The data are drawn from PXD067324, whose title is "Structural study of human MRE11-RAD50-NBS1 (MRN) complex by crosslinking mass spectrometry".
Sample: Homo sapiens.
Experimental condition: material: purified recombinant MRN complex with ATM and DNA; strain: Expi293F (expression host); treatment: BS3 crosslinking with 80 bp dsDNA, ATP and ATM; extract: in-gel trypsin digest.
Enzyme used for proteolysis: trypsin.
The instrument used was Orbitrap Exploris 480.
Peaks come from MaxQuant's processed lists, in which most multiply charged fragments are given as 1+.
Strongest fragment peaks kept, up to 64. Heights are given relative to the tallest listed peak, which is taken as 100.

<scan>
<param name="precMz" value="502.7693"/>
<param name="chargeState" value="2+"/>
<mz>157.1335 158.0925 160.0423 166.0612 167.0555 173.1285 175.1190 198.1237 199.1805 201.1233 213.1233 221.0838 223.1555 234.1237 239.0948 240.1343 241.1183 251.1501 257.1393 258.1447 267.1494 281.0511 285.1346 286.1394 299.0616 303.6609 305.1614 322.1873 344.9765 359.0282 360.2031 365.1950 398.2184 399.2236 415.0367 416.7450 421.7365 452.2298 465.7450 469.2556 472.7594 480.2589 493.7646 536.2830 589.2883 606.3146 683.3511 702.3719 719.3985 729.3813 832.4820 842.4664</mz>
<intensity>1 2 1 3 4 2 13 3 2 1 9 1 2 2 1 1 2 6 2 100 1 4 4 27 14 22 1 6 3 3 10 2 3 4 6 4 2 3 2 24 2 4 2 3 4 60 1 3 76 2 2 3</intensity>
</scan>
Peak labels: y1 +R at 175.1190 | y2 +F at 322.1873 | y3 +F at 469.2556 | y4 +H at 606.3146 | y4(2+) at 303.6609 | y5 +I at 719.3985 | y5(2+) at 360.2031 | y6 +I at 832.4820 | y6(2+) at 416.7450 | b2 +[+57.0215]-DI at 286.1394 | b3 +I at 399.2236 | b4 +H at 536.2830 | b5 +F at 683.3511 | y1-17 at 158.0925 | y2-17 at 305.1614 | y3-17 at 452.2298 | y4-17 at 589.2883 | y5-17 at 702.3719 | a2 at 258.1447 | parent-18(2+) at 493.7646 | internal IH-28 at 223.1555 | internal IH at 251.1501 | internal HF-28 at 257.1393 | internal HF at 285.1346 | internal IHF at 398.2184
ID: [+57.0215]-DIIHFFR
Conf.: 65%
Other possibilities: D[+57.0215]IIHFFR (prob. 25%)
Neutral mass: 1003.524 Da